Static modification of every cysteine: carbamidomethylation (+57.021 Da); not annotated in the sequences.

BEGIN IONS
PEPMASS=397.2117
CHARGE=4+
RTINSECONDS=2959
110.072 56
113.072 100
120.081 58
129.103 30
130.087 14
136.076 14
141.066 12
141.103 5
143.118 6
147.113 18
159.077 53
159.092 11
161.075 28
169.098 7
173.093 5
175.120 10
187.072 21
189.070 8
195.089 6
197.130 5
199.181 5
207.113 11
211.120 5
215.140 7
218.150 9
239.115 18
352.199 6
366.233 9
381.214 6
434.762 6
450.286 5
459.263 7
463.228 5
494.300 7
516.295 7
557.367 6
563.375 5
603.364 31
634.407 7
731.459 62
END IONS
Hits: none found

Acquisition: Species in the dataset: Candidatus Kuenenia stuttgartensis and Candidatus Brocadia sapporoensis. The sample: material: enrichment culture biomass. Enzymatic digestion was performed using trypsin. Spectra from Q Exactive, fragmentation method HCD.